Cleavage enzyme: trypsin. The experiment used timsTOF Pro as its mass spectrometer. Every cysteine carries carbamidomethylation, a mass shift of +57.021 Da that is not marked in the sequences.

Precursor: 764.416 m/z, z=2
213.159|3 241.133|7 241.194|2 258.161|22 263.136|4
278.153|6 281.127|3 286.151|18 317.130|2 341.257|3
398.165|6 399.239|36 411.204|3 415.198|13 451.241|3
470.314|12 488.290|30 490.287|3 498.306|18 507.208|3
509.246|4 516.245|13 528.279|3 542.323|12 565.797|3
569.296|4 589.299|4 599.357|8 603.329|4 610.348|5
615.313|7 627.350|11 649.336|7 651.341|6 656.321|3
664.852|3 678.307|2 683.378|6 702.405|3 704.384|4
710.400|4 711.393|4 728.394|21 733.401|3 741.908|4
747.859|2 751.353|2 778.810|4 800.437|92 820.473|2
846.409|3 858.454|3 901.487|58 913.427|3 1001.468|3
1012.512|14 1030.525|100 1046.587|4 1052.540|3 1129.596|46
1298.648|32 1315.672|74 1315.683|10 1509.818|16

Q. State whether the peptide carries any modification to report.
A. No.

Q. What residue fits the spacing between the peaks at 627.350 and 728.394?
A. Taking the difference yields 101.044, in agreement with threonine (T), residue mass 101.048.

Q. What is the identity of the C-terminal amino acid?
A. Lysine, i.e. K.

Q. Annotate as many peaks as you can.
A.
278.153 y2+ +MK
488.290 y4+ +PL
800.437 y7+ +PTN
901.487 y8+ +T
451.241 y8++
1030.525 y9+ +E
1129.596 y10+ +V
1315.672 y11+ +W
213.159 b2+ +LV
399.239 b3+ +W
498.306 b4+ +V
627.350 b5+ +E
728.394 b6+ +T
1012.512 y9-H2O+
1298.648 y11-NH3+
649.336 y11-H2O++
470.314 a4+
599.357 a5+
415.198 WVE internal
516.245 WVET internal

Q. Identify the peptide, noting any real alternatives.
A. LVWVETPTNPLMK (confident, 99%)

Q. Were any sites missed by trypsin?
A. Missed cleavages: none.